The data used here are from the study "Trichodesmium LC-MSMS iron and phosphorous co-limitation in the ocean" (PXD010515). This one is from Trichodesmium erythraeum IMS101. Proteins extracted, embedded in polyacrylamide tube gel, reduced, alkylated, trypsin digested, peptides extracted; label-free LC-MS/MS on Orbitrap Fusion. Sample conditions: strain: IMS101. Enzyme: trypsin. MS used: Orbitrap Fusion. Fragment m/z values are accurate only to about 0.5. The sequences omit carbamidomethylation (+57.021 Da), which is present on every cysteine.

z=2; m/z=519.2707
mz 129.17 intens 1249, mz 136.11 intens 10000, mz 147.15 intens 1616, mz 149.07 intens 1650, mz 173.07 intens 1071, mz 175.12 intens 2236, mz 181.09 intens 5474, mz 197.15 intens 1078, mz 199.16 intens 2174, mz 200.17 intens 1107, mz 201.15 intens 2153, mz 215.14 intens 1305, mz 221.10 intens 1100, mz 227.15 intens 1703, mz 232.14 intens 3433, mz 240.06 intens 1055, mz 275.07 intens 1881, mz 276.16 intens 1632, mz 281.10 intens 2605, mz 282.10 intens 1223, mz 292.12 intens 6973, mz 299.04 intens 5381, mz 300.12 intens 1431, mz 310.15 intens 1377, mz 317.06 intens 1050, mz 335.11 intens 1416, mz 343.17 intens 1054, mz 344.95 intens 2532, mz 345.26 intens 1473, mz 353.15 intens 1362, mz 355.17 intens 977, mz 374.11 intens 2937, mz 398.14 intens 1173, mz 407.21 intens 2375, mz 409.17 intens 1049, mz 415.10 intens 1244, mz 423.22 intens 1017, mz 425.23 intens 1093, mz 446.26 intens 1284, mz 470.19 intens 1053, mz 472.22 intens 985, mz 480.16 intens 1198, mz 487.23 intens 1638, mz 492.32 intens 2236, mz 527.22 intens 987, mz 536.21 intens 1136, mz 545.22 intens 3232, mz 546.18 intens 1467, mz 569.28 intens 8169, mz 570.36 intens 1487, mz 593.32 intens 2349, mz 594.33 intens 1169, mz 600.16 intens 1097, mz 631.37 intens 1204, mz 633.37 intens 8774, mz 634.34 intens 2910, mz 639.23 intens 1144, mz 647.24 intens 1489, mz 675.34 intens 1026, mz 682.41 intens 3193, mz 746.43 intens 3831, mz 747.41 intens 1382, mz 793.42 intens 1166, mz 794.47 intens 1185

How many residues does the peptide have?
It has 8 residues.

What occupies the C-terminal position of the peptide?
Lysine, K.

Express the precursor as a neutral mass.
1036.527 Da. Working: subtract the proton mass 1.00728 from the m/z, then multiply by 2.

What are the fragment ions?
147.15 y1, 407.21 y3, 536.21 y4, 633.37 y5, 746.43 y6, 292.12 b2, 631.37 b5, 129.17 y1-H2O, 275.07 b2-NH3, 634.34 y5 isotope, 747.41 y6 isotope

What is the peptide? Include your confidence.
YQIPEM[Oxidation]LK (prob. 0.98)

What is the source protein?
Short-chain dehydrogenase/reductase SDR (Tery_2914, Q110J2), residues 126 to 133.